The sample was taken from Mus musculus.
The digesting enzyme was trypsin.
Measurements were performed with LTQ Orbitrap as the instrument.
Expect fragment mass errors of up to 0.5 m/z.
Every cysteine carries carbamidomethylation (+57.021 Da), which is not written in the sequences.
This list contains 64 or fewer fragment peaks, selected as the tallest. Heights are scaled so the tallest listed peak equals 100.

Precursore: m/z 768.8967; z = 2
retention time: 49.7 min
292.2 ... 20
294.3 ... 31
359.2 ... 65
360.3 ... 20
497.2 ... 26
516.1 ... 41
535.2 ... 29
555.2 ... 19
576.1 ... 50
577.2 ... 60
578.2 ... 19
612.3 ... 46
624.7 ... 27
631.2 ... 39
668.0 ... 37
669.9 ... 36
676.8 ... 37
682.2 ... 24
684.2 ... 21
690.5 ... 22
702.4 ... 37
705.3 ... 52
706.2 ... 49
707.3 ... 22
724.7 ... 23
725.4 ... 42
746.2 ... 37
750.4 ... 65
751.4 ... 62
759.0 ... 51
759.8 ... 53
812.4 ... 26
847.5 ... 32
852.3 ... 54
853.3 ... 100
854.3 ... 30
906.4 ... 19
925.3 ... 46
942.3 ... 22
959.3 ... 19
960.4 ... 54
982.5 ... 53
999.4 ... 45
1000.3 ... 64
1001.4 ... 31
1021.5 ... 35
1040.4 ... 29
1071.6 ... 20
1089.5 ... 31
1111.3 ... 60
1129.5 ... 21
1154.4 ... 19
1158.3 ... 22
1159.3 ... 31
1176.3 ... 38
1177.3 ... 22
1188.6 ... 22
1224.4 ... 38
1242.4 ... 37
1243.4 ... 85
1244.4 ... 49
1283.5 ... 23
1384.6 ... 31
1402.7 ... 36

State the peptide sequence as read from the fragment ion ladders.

Precursor neutral mass is 1535.779 Da (m/z 768.8967, charge state 2+).

Reading the y ions from the C-terminus, with water plus a proton (19.018) as the start:
y ion 516.1: +497.1 = a gap of unknown composition
y ion 631.2: +115.1 = D
y ion 746.2: +115.0 = D
y ion 847.5: +101.3 = T
y ion 960.4: +112.9 = L/I
y ion 1089.5: +129.1 = E
y ion 1188.6: +99.1 = V
y ion 1402.7: +214.1 = tentatively D + V, or L/I + T, order unknown
Delta (MH+ - last y): 134.1 = a gap of unknown composition

The b series goes from the N-terminus, and its starting value is a proton (1.007):
b ion 577.2: +576.2 = a gap of unknown composition
b ion 690.5: +113.3 = L/I
b ion 906.4: +215.9 = tentatively D + T, or E + S, order unknown
b ion 1021.5: +115.1 = D
b ion 1384.6: +363.1 = a gap of unknown composition
Step from the final b ion to the whole peptide (MH+ - H2O): 134.2 = a gap of unknown composition

Putting the steps together: <134.1><214.1>VELTDD<363.1><134.2>. This is not a full sequence. L is written for L/I.

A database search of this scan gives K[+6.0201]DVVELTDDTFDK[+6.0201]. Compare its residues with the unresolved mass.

K[+6.0201] weighs 134.115, for the gap of 134.1.
DV weighs 214.095, for the gap of 214.1.
TFD weighs 363.143, for the gap of 363.1.
K[+6.0201] weighs 134.115, for the gap of 134.2.
The whole peptide comes to 1535.776 Da, against 1535.779 measured.

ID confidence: 99%
Assigned peaks:
  516.1 y4
  577.2 b5
  578.2 b5 isotope
  631.2 y5
  690.5 b6
  746.2 y6
  759.8 p-H2O++
  847.5 y7
  906.4 b8
  942.3 y8-H2O
  960.4 y8
  1021.5 b9
  1089.5 y9
  1188.6 y10
  1384.6 b12
  1402.7 y12